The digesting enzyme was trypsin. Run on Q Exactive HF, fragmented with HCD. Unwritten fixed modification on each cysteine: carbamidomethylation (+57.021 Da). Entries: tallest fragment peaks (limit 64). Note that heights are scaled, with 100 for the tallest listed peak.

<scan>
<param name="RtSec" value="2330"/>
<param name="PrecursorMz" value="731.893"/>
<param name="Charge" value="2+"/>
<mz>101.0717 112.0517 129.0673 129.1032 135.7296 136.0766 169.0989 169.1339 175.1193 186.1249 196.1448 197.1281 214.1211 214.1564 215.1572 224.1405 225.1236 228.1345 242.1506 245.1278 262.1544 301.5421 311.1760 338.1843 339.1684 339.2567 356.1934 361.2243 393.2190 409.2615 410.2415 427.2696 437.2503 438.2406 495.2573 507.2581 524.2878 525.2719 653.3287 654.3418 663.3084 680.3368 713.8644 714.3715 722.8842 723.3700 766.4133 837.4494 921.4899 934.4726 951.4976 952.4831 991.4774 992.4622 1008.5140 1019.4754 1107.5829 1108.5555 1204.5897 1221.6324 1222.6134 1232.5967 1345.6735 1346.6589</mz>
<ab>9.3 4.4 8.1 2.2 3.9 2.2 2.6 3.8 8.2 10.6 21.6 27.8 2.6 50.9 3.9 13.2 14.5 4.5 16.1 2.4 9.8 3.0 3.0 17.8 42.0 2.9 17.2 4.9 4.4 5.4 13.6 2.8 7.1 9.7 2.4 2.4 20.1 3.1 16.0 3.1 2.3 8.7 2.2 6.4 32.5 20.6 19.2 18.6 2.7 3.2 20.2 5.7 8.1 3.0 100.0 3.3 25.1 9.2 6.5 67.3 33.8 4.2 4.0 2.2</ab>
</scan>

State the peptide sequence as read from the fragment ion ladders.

Precursor record: m/z 731.893 | charge 2+ | neutral mass 1461.771 Da.

From the C-terminus, the y series, with water plus one proton (19.018) as its origin:
y1 175.1193: +156.1015 = R
y2 262.1544: +87.0351 = S
y3 361.2243: +99.0699 = V
y4 524.2878: +163.0635 = Y
y5 653.3287: +129.0409 = E
y6 766.4133: +113.0846 = L/I
y7 837.4494: +71.0361 = A
y8 951.4976: +114.0482 = N
y9 1008.5140: +57.0164 = G
y10 1107.5829: +99.0689 = V
y11 1221.6324: +114.0495 = N
Going from the last y ion to the whole peptide (MH+): 241.15 = a gap, perhaps L/I + Q

Reading from the N-terminal end, the b series starts at a proton (1.007):
b2 242.1506: +241.1433 = a gap, perhaps L/I + Q
b3 356.1934: +114.0428 = N

That gives <gap 241.1433>NVGNALEYVSR; these steps do not settle the rest. Each L may be isoleucine.

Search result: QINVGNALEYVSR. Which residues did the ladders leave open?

QI weighs 241.143, for the gap of 241.1433.
Peptide mass: 1461.758 Da (calculated).

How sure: 99%
Identified fragments: 101.0717 is a1 | 136.0766 is imm. Y | 175.1193 is y1 | 186.1249 is internal-NV-CO | 214.1211 is internal-NV | 214.1564 is a2 | 215.1572 is a2 13C | 224.1405 is b2-H2O | 225.1236 is b2-NH3 | 228.1345 is internal-IN | 242.1506 is b2 | 245.1278 is y2-NH3 | 262.1544 is y2 | 338.1843 is b3-H2O | 339.1684 is b3-NH3 | 356.1934 is b3 | 361.2243 is y3 | 437.2503 is b4-H2O | 438.2406 is b4-NH3 | 495.2573 is b5-NH3 | 507.2581 is y4-NH3 | 524.2878 is y4 | 653.3287 is y5 | 680.3368 is b7-NH3 | 722.8842 is parent-H2O++ | 723.3700 is parent-NH3++ | 766.4133 is y6 | 837.4494 is y7 | 921.4899 is b9-H2O | 934.4726 is y8-NH3 | 951.4976 is y8 | 991.4774 is y9-NH3 | 1008.5140 is y9 | 1107.5829 is y10 | 1204.5897 is y11-NH3 | 1221.6324 is y11